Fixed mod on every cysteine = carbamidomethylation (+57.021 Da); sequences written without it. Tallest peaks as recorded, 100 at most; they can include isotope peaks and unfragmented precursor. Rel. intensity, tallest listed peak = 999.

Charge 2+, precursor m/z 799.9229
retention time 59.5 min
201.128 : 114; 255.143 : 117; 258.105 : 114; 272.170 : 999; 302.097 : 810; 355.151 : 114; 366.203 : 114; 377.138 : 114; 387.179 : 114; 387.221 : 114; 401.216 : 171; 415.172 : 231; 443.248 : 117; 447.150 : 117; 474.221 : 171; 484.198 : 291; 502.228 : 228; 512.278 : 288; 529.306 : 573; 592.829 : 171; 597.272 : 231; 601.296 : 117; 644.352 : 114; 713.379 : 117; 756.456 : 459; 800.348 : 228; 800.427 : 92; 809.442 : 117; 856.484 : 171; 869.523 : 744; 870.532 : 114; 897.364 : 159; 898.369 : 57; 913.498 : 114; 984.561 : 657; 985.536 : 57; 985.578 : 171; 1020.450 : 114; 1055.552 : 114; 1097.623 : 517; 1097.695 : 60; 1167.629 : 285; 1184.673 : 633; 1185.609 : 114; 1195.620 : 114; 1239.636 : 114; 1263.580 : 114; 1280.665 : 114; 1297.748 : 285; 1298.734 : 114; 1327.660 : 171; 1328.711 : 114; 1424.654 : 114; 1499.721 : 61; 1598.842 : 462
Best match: [+42.0106]-SGDLSLDINIKEPR (0.99)
Modified residues: acetylation on the N-terminus; Elemental formula: C68H115N19O25; Calculated monoisotopic mass: 1597.8312 Da; Share of listed intensity explained: 57%; Backbone bonds with an ion: 8 of 13; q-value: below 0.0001; Measured neutral mass: 1597.831 Da; Order not shown by the fragments: S1-D3, I8-I10, P13-R14
Annotation: 255.143 y2-NH3; 272.170 y2; 302.097 b3; 401.216 y3; 415.172 b4; 484.198 b5-H2O; 512.278 y4-NH3; 529.306 y4; 592.829 y10^2+; 869.523 y7; 870.532 y7 isotope; 984.561 y8; 1097.623 y9; 1167.629 y10-NH3; 1184.673 y10; 1297.748 y11; 1327.660 b12

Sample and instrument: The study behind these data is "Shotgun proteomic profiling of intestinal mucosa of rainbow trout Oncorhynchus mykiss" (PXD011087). This sample is of Oncorhynchus mykiss origin. The sample: material: posterior intestinal mucosa; treatment: mock exposure (sterile tryptic soya broth); time: 3 days post exposure; extract: FASP tryptic digest. The protein sample was treated with trypsin for digestion. Instrument | TripleTOF 5600.